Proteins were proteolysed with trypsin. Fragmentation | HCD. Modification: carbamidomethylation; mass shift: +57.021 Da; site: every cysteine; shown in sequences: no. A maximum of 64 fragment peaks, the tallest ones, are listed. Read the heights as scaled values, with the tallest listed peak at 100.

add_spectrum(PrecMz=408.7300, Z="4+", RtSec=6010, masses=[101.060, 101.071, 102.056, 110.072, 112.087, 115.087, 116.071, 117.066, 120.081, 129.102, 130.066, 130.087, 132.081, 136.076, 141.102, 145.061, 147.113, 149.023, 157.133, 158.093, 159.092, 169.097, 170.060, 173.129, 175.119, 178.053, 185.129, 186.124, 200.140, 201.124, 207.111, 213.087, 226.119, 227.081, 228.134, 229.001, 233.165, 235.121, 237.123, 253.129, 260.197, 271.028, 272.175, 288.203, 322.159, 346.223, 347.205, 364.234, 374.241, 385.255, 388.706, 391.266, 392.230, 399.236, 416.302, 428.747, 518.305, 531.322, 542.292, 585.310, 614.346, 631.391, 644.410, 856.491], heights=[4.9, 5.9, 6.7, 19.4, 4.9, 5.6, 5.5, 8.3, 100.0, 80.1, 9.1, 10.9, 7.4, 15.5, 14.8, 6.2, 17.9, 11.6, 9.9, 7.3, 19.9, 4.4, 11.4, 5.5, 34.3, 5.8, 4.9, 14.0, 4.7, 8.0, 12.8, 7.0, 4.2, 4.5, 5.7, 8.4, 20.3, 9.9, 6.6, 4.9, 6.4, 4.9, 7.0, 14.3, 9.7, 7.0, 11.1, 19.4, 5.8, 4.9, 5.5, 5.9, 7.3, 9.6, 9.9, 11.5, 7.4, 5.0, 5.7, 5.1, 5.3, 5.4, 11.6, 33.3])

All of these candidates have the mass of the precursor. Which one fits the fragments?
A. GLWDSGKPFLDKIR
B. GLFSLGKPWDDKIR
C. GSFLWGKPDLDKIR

C, which is GSFLWGKPDLDKIR.

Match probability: 99%
Ions assigned:
* 175.119 = y1 +R
* 288.203 = y2 +I
* 416.302 = y3 +K
* 531.322 = y4 +D
* 644.410 = y5 +L
* 856.491 = y7 +PD
* 428.747 = y7++
* 614.346 = y10++ +WGK
* 145.061 = b2 +GS
* 388.706 = b7++
* 158.093 = y1-NH3
* 200.140 = y3-NH3++
* 542.292 = b10-H2O++
* 117.066 = a2
* 112.087 = Imm-R-NH3
* 120.081 = Imm-F
* 159.092 = Imm-W